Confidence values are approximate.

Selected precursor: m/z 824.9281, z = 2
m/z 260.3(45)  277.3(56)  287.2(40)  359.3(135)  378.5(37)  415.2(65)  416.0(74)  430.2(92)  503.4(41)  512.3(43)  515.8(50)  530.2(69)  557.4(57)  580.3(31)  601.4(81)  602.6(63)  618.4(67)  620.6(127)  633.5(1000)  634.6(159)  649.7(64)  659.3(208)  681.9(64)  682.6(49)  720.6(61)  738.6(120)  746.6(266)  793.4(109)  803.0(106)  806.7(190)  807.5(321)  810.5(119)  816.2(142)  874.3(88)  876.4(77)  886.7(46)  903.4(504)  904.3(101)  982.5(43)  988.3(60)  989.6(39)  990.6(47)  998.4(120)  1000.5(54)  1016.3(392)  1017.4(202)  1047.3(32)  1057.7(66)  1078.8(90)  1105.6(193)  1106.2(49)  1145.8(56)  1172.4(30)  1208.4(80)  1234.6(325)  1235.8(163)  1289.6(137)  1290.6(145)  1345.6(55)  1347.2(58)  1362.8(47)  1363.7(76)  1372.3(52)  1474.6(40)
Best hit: [Delta:H(2)C(2)]-LFQEDDEIPLYLK
Reliability: fairly confident
Runners-up: none
Monoisotopic mass: 1647.8396 Da
Intensity explained: 52%
From protein: Cytochrome c oxidase subunit 7A2, mitochondrial (COX7A2, P14406)
Taxon: Homo sapiens
Peak annotations:
* 633.5 = y5
* 903.4 = b7
* 1016.3 = b8
* 1234.6 = y10
* 746.6 = y6 or y12-H2O++
* 659.3 = b5
* 1017.4 = b8 M+1
* 1105.6 = y9
* 634.6 = y5 M+1
* 816.2 = prec-H2O++
* 998.4 = b8-H2O
* 904.3 = b7 M+1
* 415.2 = b3
* 681.9 = y11++
* 1345.6 = y11-NH3
* 990.6 = y8
* 260.3 = y2
* 287.2 = b2

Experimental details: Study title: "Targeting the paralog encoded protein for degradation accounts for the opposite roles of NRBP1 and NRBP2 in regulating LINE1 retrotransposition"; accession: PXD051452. The specimen is from Homo sapiens. Sample details: strain: MCF-7; material: cells; extract: immunoprecipitate, in-gel trypsin digest. Proteins were cut into peptides with trypsin. Fragment tolerance: 0.5 m/z.